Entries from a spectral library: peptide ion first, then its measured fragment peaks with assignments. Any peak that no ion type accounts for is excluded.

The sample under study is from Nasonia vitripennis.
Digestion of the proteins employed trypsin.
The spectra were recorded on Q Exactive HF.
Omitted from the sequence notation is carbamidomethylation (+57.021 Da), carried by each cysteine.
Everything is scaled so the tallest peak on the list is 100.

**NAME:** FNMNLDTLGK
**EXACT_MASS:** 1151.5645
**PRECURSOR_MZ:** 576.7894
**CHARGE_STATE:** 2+
m/z (Th)	I	label
84.0812	12	Imm-K-NH3
86.0968	100	Imm-L/I
87.0553	1	Imm-N
88.0397	2	Imm-D
104.0529	2	Imm-M
120.0807	57	Imm-F
129.1021	20	y1-H2O
130.0862	12	y1-NH3
147.1126	21	y1
204.1334	9	y2
234.1213	4	a2
245.0909	5	b2-NH3
262.1181	17	b2
317.2172	4	y3
418.2637	2	y4
533.2906	8	y5
646.3719	7	y6
760.4151	10	y7
891.4553	12	y8
1005.4940	5	y9
Conf.: firm

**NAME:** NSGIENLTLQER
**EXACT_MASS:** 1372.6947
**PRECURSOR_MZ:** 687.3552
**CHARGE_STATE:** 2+
m/z (Th)	I	label
101.0708	22	Imm-Q
102.0549	24	Imm-E
174.0869	21	a2
175.1183	66	y1
202.0818	94	b2
240.1335	6	int(SGI-H2O)
241.0918	6	b3-H2O
258.1438	6	int(SGI)
259.1034	65	b3
304.1618	28	y2
344.1913	17	a4
372.1889	8	b4
432.2180	24	y3
545.3026	57	y4
621.3204	5	y11-H2O++
646.3507	80	y5
759.4339	27	y6
873.4792	63	y7
984.5210	7	y8-H2O
1002.5219	100	y8
1115.6099	10	y9
1172.6304	36	y10
Conf.: firm

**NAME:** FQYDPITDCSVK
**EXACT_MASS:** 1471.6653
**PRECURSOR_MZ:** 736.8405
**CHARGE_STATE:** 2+
m/z (Th)	I	label
120.0807	100	Imm-F
129.1019	23	y1-H2O
130.0863	5	y1-NH3
136.0755	11	Imm-Y
147.1128	9	y1
183.1486	5	int(PI-CO)
211.1419	2	int(PI)
215.1404	2	int(IT)
217.0817	2	int(TD)
248.1394	6	a2
259.1075	25	b2-NH3
276.1334	74	b2
333.2109	2	y3
407.1564	2	int(QYD)
427.2189	2	int(DPIT)
439.1959	5	b3
460.2285	7	y8++
493.2428	14	y4
537.1922	4	b4-NH3
554.2206	5	b4
587.2499	2	int(PITDC)
608.2692	10	y5
654.2984	2	y11-H2O++
654.8034	2	y11-H2O++ isotope
709.3150	17	y6
728.3198	2	p-NH3++
764.3547	2	b6
822.3979	3	y7
919.4526	84	y8
1034.4789	25	y9
1197.5404	51	y10
Conf.: firm